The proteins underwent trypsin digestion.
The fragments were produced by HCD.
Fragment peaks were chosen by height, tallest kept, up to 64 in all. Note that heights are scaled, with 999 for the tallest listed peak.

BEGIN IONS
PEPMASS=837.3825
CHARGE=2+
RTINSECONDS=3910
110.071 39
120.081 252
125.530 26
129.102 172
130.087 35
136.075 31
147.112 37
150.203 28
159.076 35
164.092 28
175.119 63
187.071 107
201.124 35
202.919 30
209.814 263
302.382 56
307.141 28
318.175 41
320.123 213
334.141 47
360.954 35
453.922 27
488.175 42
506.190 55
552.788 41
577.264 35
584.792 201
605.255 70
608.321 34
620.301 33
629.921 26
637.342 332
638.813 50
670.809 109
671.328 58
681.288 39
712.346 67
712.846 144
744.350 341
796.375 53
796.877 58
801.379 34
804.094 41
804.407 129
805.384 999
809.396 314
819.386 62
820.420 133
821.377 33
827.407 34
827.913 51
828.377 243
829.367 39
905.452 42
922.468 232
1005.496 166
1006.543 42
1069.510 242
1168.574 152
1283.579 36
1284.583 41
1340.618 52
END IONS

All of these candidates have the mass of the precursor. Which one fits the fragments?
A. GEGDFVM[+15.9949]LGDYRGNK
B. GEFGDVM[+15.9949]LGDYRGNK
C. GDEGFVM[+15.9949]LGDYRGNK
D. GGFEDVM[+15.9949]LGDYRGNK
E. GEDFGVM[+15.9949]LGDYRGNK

B, which is GEFGDVM[+15.9949]LGDYRGNK.

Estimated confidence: 99%
Interpreted peaks: 120.081 = imm. F, 129.102 = y(1)-H2O, 130.087 = y(1)-NH3, 136.075 = imm. Y, 147.112 = y(1), 159.076 = a(2), 187.071 = b(2), 318.175 = y(3), 320.123 = int FGD, 334.141 = b(3), 488.175 = b(5)-H2O, 506.190 = b(5), 552.788 = y(10)-CH4SO^2, 577.264 = a(6), 584.792 = y(10)^2, 605.255 = b(6), 637.342 = y(5), 638.813 = y(12)-CH4SO^2, 670.809 = y(12)^2, 712.346 = y(13)-CH4SO^2, 744.350 = y(13)^2, 801.379 = b(8)-CH4SO, 805.384 = parent-CH4SO^2, 809.396 = y(7), 828.377 = parent-H2O^2, 905.452 = y(8)-NH3, 922.468 = y(8), 1069.510 = y(9), 1168.574 = y(10), 1340.618 = y(12)